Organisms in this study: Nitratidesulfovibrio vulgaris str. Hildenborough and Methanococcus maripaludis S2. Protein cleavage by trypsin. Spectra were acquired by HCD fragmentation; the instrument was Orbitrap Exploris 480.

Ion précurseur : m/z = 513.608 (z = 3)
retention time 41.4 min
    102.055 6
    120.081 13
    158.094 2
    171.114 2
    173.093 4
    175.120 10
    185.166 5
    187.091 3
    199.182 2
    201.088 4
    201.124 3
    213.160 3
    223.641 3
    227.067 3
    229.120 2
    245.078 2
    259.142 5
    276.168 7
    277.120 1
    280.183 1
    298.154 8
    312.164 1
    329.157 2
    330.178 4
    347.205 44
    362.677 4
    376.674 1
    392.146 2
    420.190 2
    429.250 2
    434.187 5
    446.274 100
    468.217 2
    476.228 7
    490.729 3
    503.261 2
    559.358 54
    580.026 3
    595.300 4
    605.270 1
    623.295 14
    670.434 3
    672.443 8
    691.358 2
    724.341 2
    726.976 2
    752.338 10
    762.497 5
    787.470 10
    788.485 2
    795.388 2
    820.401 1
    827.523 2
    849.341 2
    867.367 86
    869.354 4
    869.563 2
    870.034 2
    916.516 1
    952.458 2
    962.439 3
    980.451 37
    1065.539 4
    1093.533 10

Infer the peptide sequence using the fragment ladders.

Given a precursor m/z of 513.608 and a charge of 3+, the neutral mass equals 1537.802 Da.

y series, C-terminal end first, starting from the mass of water plus a proton (19.018):
y1 175.120: +156.102 = R
y2 276.168: +101.048 = T
y3 347.205: +71.037 = A
y4 446.274: +99.069 = V
y5 559.358: +113.084 = L/I
y6 672.443: +113.085 = L/I
y7 787.470: +115.027 = D
y8 916.516: +129.046 = E
Difference between MH+ and the last y ion: 622.29 = residues not identified by this step

The b ladder begins at 1.007 (a proton) and is read from the N-terminus:
b ion 329.157: +328.150 = residues not identified by this step
b ion 476.228: +147.071 = F
b ion 623.295: +147.067 = F
b ion 752.338: +129.043 = E
b ion 867.367: +115.029 = D
b ion 980.451: +113.084 = L/I
b ion 1093.533: +113.082 = L/I

These singly charged ions give only part of the sequence: <328.150>FFEDLLVATR. I and L are not distinguished.

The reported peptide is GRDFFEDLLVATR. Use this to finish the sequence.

328.150 Da is GRD, whose residues add up to 328.150.
The whole peptide comes to 1537.789 Da, against 1537.802 measured.

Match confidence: 99%
Fragment annotation: 102.055 immonium E; 120.081 immonium F; 158.094 y1-NH3; 171.114 int. VA; 173.093 int. AT; 175.120 y1; 185.166 int. LV-CO; 201.124 int. DL-CO; 213.160 int. LV; 223.641 y4(2+); 227.067 int. ED-H2O; 229.120 int. DL; 245.078 int. ED; 259.142 y2-NH3; 276.168 y2; 277.120 int. FE; 280.183 y5(2+); 329.157 b3; 330.178 y3-NH3; 347.205 y3; 376.674 b6(2+); 392.146 int. FED; 429.250 y4-NH3; 434.187 b7(2+); 446.274 y4; 476.228 b4; 490.729 b8(2+); 559.358 y5; 595.300 a5; 623.295 b5; 672.443 y6; 724.341 a6; 752.338 b6; 787.470 y7; 867.367 b7; 916.516 y8; 952.458 a8; 962.439 b8-H2O; 980.451 b8; 1065.539 a9; 1093.533 b9